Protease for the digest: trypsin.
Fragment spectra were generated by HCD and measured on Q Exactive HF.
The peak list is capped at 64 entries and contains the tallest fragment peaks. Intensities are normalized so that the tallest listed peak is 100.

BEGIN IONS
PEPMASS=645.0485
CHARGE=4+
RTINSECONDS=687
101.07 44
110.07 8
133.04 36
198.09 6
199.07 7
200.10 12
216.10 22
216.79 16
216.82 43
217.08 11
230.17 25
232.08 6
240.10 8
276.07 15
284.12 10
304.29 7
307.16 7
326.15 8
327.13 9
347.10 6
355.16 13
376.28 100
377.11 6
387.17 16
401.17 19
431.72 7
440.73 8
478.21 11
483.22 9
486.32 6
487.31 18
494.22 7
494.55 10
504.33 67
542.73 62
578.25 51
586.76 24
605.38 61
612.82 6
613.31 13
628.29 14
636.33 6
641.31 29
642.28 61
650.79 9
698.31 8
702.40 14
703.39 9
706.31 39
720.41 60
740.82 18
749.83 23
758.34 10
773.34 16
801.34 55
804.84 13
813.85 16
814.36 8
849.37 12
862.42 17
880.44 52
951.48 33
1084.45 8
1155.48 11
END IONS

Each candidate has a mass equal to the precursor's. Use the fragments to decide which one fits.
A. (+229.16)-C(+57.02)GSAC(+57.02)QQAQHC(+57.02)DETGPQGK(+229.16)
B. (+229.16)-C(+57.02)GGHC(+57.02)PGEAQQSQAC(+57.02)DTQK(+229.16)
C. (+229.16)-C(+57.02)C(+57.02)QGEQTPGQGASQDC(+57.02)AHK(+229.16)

B: (+229.16)-C(+57.02)GGHC(+57.02)PGEAQQSQAC(+57.02)DTQK(+229.16). Matched b and y ions per candidate: 1 for A, 20 for B and 1 for C.

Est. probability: 99%
Annotated peaks: 376.28 is y1+ | 504.33 is y2+ | 605.38 is y3+ | 720.41 is y4+ | 880.44 is y5+ | 440.73 is y5++ | 951.48 is y6+ | 641.31 is b4+ | 801.34 is b5+ | 401.17 is b5++ | 478.21 is b7++ | 1084.45 is b8+ | 542.73 is b8++ | 1155.48 is b9+ | 578.25 is b9++ | 642.28 is b10++ | 706.31 is b11++ | 749.83 is b12++ | 813.85 is b13++ | 849.37 is b14++ | 486.32 is y2-H2O+ | 487.31 is y2-NH3+ | 702.40 is y4-H2O+ | 703.39 is y4-NH3+ | 862.42 is y5-H2O+ | 431.72 is y5-H2O++ | 740.82 is b12-H2O++ | 804.84 is b13-H2O++ | 613.31 is a4+ | 773.34 is a5+ | 198.09 is internal QS-H2O | 199.07 is internal DT-H2O | 200.10 is internal AQ | 216.10 is internal QS | 217.08 is internal DT | 232.08 is internal AC(+57.02) | 276.07 is internal C(+57.02)D | 284.12 is internal PGE | 347.10 is internal AC(+57.02)D | 355.16 is internal PGEA | 377.11 is internal C(+57.02)DT | 483.22 is internal PGEAQ | 101.07 is imm Q | 110.07 is imm H | 133.04 is imm C(cam) | 230.17 is intact tag